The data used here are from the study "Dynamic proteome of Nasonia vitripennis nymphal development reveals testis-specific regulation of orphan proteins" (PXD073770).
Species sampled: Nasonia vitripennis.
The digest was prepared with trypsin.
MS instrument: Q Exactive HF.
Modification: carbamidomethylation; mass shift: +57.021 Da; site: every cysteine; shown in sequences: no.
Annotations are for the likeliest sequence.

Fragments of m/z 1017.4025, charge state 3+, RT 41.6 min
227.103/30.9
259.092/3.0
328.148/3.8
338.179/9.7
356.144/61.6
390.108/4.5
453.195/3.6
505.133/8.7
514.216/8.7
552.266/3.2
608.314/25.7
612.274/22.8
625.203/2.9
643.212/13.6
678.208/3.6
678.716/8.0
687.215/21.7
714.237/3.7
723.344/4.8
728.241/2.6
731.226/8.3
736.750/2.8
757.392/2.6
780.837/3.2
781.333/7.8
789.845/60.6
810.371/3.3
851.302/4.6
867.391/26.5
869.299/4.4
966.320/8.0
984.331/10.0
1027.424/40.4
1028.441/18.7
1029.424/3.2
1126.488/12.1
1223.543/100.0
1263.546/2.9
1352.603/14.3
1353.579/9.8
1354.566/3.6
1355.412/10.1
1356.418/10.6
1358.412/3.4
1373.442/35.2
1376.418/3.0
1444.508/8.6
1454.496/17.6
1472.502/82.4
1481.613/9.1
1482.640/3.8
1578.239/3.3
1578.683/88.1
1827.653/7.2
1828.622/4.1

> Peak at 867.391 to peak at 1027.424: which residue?
The gap amounts to 160.033; the matching residue is cysteine (C) with carbamidomethylation at residue mass 160.031.

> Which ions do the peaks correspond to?
y11 1223.543, y14 1578.683, b12 1472.502, int. PEE 356.144, y14^2 789.845, y9 1027.424, b11 1373.442, int. PE 227.103, y8 867.391, y5 608.314, y11^2 612.274, b11^2 687.215, b12-H2O 1454.496, y12 1352.603, b5 643.212, y10 1126.488, b11-NH3 1356.418, b11-H2O 1355.412, b8 984.331, y2 338.179, y13 1481.613, int. DCND 505.133, y9^2 514.216, a12 1444.508, int. PEDCND 731.226, b11-NH3^2 678.716, b8-H2O 966.320, y14-NH3^2 781.333, b15 1827.653, y6 723.344, b7-H2O 851.302, int. DCN 390.108, b7 869.299, int. PEEP 453.195, b11-H2O^2 678.208, y7 810.371, int. PEEPV 552.266, y14-H2O^2 780.837, int. EE 259.092, b5-H2O 625.203, b12^2 736.750, b12-NH3^2 728.241

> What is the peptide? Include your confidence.
ESEHCPEDCNDVPEEPVCGSDGNVYR 0.99